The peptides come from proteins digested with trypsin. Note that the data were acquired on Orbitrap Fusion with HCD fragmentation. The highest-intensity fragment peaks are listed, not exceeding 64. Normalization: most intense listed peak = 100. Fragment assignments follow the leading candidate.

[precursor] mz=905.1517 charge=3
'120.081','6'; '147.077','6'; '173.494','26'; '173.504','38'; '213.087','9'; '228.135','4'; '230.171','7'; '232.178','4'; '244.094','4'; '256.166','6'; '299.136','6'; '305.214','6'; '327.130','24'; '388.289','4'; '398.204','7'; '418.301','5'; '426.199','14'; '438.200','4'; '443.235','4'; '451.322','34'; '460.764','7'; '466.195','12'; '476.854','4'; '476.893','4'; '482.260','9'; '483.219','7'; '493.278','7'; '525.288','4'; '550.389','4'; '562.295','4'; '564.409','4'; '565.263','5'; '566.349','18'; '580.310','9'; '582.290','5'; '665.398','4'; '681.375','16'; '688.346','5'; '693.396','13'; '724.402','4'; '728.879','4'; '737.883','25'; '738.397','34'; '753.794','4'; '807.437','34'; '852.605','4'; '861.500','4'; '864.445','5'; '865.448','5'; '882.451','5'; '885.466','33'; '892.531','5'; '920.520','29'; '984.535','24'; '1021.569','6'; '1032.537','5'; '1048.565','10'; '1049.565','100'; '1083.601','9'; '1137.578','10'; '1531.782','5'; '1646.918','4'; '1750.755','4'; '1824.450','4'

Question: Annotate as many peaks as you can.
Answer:
imm. F	120.081
internal-PD	213.087
internal-LN	228.135
internal-VGV	256.166
cleaved tag	305.214
internal-PDN	327.130
internal-PDNV	426.199
y5²⁺	443.235
y1	451.322
internal-PDNVG	483.219
b2	493.278
b3-H2O	562.295
y2	566.349
b3	580.310
internal-PDNVGV	582.290
a4	665.398
y3	681.375
b4	693.396
y4	738.397
b5	807.437
y5	885.466
a6	892.531
b6	920.520
y6	984.535
a7	1021.569
b7-NH3	1032.537
b7	1049.565
y7	1083.601
b12	1531.782

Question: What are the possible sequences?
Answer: [TMTpro]-GMSLNLEPDNVGVVVFGN[Deamidated]DK[TMTpro]
Assignment confidence: very strong, 99%

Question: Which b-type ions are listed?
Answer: b2, b3, b4, b5, b6, b7 and b12.

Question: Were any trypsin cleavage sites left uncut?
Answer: Zero.